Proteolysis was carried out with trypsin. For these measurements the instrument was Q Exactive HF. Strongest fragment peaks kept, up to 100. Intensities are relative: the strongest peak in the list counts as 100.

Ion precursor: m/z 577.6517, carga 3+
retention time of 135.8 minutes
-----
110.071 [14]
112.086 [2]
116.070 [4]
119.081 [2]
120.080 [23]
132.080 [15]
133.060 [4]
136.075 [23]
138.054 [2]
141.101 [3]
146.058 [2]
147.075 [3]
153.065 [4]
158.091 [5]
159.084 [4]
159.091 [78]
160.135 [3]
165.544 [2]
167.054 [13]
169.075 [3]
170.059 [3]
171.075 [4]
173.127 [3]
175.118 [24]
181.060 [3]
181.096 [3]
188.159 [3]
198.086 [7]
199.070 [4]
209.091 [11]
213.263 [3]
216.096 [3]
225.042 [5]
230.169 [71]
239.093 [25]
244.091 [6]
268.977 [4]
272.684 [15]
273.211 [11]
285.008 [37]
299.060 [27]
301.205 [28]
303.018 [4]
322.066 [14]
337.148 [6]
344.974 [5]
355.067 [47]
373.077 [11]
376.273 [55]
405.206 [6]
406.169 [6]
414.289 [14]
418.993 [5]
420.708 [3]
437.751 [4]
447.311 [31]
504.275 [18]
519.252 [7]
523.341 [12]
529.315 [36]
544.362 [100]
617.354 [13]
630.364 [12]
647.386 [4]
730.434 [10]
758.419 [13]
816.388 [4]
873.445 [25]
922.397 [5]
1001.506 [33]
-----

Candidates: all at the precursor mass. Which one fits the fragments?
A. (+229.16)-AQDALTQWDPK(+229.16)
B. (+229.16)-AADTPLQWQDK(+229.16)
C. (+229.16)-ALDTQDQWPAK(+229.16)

C, peptide (+229.16)-ALDTQDQWPAK(+229.16). The b and y ion matches total 2 for A, 2 for B and 12 for C.

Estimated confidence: 0.99
Fragment assignments: 159.091 = W immonium, 216.096 = int(QD-CO), 230.169 = tag ion, 244.091 = int(QD), 272.684 = y3++, 273.211 = a1+, 301.205 = b1+, 376.273 = y1+, 414.289 = b2+, 447.311 = y2+, 529.315 = b3+, 544.362 = y3+, 630.364 = b4+, 730.434 = y4+, 758.419 = b5+, 873.445 = b6+, 1001.506 = b7+